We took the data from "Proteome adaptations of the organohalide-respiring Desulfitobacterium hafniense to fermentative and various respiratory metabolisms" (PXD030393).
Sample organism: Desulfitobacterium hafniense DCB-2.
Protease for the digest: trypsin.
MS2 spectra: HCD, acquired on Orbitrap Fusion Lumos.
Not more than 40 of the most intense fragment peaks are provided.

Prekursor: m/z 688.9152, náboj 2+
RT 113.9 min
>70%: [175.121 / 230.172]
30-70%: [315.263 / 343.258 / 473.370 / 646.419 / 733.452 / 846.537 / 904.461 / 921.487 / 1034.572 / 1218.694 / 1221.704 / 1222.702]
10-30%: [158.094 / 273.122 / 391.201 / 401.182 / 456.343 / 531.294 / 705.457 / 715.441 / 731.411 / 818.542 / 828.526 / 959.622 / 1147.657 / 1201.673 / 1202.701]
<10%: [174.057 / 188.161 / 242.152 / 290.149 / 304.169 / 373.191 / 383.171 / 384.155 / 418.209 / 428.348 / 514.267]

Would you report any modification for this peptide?
The answer is yes: a TMT 6/10/11-plex tag on the N-terminus and oxidation to kynurenine on W3.

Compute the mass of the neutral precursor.
The calculation (m/z − 1.00728) × 2 returns 1375.816 Da.

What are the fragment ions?
175.121 (y1) | 290.149 (y2) | 418.209 (y3) | 531.294 (y4) | 731.411 (y6) | 921.487 (y7) | 1034.572 (y8) | 343.258 (b1) | 456.343 (b2) | 646.419 (b3) | 733.452 (b4) | 846.537 (b5) | 959.622 (b6) | 1202.701 (b8) | 158.094 (y1-NH3) | 273.122 (y2-NH3) | 401.182 (y3-NH3) | 514.267 (y4-NH3) | 904.461 (y7-NH3) | 715.441 (b4-H2O) | 828.526 (b5-H2O) | 315.263 (a1) | 428.348 (a2) | 705.457 (a4) | 818.542 (a5) | 242.152 (internal-LQ) | 304.169 (internal-IW(+3.99)) | 373.191 (internal-IW(+3.99)S-H2O) | 391.201 (internal-IW(+3.99)S) | 230.172 (whole tag)

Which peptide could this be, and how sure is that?
(+229.16)-LIW(+3.99)SILQDR, probability 90%

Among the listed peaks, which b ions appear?
b1, b2, b3, b4, b5, b6 and b8.

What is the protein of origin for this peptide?
Uncharacterized protein (Dhaf_0837, B8FX14), residues 29 to 37.

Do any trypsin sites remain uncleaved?
No site was missed.

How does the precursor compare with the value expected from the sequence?
The theoretical m/z is 688.9086, which gives an error of +9.6 ppm.